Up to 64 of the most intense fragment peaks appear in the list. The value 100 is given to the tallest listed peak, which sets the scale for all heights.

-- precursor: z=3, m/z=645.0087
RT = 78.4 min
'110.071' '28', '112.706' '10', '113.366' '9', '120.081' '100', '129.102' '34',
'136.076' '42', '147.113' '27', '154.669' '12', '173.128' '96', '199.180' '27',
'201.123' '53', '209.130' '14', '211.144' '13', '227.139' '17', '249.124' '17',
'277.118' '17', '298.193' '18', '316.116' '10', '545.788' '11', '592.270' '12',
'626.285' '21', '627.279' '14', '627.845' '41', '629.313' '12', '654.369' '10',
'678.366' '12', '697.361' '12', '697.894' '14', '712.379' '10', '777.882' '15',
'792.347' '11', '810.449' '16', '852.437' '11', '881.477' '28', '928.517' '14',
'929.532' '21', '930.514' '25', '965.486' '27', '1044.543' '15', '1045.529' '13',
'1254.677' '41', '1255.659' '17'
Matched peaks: H immonium = 110.071; F immonium = 120.081; y1-H2O = 129.102; Y immonium = 136.076; y1 = 147.113; a2 = 173.128; b2 = 201.123; PL internal = 211.144; FE-CO internal = 249.124; FE internal = 277.118; y11 2+ = 627.845; y12 2+ = 678.366; y6 = 697.361; y7 = 810.449; y8 = 881.477; y9 = 1044.543; y11 = 1254.677
Proposed peptide: SLFETTPLYAIQDHLGK
Chance of being right: 0.99
PTMs: none
Calculated monoisotopic mass: 1931.9993 Da
Intensity explained: 61%
Bonds covered: 8 of 16
Protein: Xin actin-binding repeat-containing protein 2 (Xirp2, Q4U4S6)
Residues: 753-769
Taxon: Mus musculus

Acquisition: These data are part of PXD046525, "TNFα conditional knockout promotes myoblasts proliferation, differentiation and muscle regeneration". This one is from Mus musculus. Conditions of this sample: material: primary myoblasts; genotype: floxed control (Tnf flox); time: 2 days differentiation; extract: nuclear protein fraction. Proteins were subjected to digestion with trypsin. Fragmentation by HCD; spectra measured on Orbitrap Exploris 480.